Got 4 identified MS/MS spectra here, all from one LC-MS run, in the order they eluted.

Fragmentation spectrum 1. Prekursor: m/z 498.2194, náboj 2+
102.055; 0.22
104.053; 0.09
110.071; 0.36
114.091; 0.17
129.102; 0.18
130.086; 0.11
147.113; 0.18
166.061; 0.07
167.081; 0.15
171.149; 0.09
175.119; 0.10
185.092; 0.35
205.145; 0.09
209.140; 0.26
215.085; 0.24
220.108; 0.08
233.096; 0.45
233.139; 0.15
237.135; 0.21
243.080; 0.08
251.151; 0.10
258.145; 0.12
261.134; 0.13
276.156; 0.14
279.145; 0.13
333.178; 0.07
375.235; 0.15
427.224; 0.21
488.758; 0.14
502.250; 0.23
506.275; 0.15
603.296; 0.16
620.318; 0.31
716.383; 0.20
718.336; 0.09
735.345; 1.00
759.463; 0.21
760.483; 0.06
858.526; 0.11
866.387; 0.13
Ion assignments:
y1	175.119
y3	375.235
y4	506.275
y5	620.318
y6	735.345
y7	866.387
y5-NH3	603.296
b2-H2O	243.080
a1	102.055
a2	233.096
immonium M	104.053
Best match: (+42.01)-SMDNMTVR
Chance of being right: 0.99

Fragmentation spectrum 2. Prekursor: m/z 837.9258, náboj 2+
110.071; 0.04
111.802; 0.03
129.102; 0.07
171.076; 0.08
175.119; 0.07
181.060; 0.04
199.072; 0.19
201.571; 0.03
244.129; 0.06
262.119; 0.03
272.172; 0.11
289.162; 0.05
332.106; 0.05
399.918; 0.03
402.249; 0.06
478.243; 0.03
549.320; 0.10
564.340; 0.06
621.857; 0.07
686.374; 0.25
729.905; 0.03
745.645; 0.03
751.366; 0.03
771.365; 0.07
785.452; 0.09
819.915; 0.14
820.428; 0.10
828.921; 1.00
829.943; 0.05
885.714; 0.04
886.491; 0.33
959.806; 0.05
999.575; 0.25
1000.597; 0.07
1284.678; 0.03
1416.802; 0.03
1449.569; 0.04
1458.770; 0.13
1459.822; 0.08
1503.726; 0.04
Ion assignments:
y1	175.119
y2	289.162
y3	402.249
y4	549.320
y5	686.374
y6	785.452
y7	886.491
y8	999.575
y9²⁺	564.340
y10²⁺	621.857
y12	1458.770
b2-H2O	199.072
b7-H2O	771.365
prec-H2O²⁺	828.921
int. DK	244.129
immonium H	110.071
Best match: (+42.01)-SSSEDKITVHFINR
Chance of being right: 0.99

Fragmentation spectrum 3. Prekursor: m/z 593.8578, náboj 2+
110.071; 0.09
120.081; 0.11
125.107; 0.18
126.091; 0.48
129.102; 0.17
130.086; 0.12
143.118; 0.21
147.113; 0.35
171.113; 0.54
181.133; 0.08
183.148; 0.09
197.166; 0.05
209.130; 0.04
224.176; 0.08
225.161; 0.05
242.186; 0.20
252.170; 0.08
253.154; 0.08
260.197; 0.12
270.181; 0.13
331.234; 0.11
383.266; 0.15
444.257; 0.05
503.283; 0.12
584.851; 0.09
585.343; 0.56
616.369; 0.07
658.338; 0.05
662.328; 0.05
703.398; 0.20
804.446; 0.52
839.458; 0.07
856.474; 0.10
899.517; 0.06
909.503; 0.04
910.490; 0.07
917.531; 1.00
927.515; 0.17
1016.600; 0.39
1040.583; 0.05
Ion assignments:
y1	147.113
y2	260.197
y3	331.234
y5	503.283
y6	616.369
y7	703.398
y8	804.446
y9	917.531
y10	1016.600
b1	171.113
b2	270.181
b3	383.266
b8	856.474
b9	927.515
y1-H2O	129.102
y1-NH3	130.086
y9-H2O	899.517
b2-H2O	252.170
b2-NH3	253.154
b8-NH3	839.458
b9-H2O	909.503
b9-NH3	910.490
a1	143.118
a2	242.186
prec-H2O²⁺	584.851
prec-NH3²⁺	585.343
Best match: (+42.01)-KVLTSLGDAIK
Chance of being right: 0.99

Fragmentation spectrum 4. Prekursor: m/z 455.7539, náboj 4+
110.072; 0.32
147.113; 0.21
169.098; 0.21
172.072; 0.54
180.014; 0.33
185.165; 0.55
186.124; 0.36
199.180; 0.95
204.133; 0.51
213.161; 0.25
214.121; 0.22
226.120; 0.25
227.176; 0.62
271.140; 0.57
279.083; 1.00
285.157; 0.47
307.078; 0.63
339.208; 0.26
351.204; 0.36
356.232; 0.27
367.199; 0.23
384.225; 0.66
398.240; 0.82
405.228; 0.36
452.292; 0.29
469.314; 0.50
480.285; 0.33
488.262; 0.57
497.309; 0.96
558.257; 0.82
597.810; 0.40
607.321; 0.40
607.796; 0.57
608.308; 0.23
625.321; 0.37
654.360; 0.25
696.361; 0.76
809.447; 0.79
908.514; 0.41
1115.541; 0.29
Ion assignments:
y1	147.113
y2	204.133
y3	351.204
y4	488.262
y5	625.321
y6	696.361
y7	809.447
y7²⁺	405.228
y8	908.514
y2-H2O	186.124
int. GNV	271.140
int. LGN	285.157
int. LGNV	384.225
immonium H	110.072
Best match: (+43.01)-LLGNVLVC(+57.02)VLAHHFGK
Chance of being right: 0.99

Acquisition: The sample was sourced from Homo sapiens. The proteins were cleaved with trypsin. Peptides were fragmented with HCD.